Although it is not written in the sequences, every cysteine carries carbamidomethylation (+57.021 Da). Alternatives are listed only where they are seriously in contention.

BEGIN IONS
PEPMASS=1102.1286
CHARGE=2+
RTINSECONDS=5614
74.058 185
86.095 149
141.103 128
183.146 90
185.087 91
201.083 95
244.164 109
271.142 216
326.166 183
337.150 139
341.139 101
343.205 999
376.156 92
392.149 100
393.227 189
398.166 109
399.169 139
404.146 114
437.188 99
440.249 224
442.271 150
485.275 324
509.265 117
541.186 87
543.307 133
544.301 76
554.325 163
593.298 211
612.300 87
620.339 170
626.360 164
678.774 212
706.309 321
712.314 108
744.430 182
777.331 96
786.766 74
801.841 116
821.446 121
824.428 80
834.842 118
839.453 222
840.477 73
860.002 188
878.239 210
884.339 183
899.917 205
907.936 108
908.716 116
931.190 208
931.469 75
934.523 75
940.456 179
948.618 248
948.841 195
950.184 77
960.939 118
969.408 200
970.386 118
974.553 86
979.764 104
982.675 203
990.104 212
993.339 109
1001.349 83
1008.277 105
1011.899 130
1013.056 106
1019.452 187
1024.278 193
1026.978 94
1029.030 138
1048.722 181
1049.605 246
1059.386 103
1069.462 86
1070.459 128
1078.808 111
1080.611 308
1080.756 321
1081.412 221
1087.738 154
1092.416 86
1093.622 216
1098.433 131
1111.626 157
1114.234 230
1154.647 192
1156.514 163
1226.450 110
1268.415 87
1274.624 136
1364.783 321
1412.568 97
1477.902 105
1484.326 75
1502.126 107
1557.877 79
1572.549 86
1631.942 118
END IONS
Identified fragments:
y3	343.205
y4	442.271
y10	1154.647
y12	1364.783
y13	1477.902
y15	1631.942
y16++	860.002
b5	485.275
b9	839.453
b11	1049.605
y14-NH3	1557.877
b7-NH3	612.300
b9-H2O	821.446
precursor-NH3++	1093.622
Imm-T	74.058
Imm-L/I	86.095
Peptide call: TGVNLSGPIPLPTK[Carbamyl]TLEVPAR
Confidence: unlikely

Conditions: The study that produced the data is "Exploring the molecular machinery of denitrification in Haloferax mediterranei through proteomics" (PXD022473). Organism: Haloferax mediterranei ATCC 33500. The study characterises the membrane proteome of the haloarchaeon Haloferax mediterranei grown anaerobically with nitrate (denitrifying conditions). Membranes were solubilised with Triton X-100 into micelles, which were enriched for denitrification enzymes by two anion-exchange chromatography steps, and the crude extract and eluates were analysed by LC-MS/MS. Sample details: strain: R-4 (ATCC 33500); material: membrane fraction (detergent micelles); genotype: wild type; treatment: anaerobic with 50 mM nitrate (denitrifying); time: 6 days anaerobic incubation; medium: 20% salt water with 0.5% yeast extract; extract: Triton X-100 solubilised membrane proteins; method: reversed-phase peptide LC, positive ESI QTOF, Auto MS/MS. Proteolytic enzyme: trypsin. Peptide fragmentation: CID.